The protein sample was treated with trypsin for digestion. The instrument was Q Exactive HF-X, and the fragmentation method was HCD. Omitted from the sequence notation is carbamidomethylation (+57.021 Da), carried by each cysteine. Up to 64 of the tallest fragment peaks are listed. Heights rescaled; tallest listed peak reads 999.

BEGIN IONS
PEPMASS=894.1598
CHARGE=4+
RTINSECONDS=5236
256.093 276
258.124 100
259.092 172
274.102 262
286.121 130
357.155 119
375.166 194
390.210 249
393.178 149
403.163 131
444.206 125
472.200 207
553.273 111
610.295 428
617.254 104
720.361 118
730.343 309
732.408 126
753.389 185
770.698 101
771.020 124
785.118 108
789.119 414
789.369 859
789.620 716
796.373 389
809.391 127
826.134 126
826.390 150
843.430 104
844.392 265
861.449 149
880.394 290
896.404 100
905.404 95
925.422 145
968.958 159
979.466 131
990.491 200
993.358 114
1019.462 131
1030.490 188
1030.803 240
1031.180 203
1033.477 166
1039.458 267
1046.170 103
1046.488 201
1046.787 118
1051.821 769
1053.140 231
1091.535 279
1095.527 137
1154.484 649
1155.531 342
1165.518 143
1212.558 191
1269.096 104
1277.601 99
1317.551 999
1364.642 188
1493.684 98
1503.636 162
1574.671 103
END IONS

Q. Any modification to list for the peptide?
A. Yes, the peptide bears oxidation on M8.

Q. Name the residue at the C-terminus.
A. The residue is arginine (R).

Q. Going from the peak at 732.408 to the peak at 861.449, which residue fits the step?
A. Gap 129.041: glutamate (E), residue mass 129.043.

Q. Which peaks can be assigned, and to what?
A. 256.093 -> b3-H2O | 274.102 -> b3 | 357.155 -> int(SWT-H2O) | 375.166 -> int(SWT) | 403.163 -> b4-H2O | 732.408 -> y6 | 770.698 -> y18³⁺ | 843.430 -> y7-H2O | 861.449 -> y7 | 896.404 -> y14-NH3²⁺ | 968.958 -> y15²⁺ | 990.491 -> y8 | 1019.462 -> y25³⁺ | 1033.477 -> y16²⁺ | 1051.821 -> y26³⁺ | 1091.535 -> y9 | 1155.531 -> y18²⁺ | 1212.558 -> y19²⁺ | 1269.096 -> y20²⁺ | 1277.601 -> y10 | 1364.642 -> y11 | 1493.684 -> y12

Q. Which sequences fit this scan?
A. {"EGSFPGDM[Oxidation]SLINPFEKEWESWTEEEQATKR": "99%"}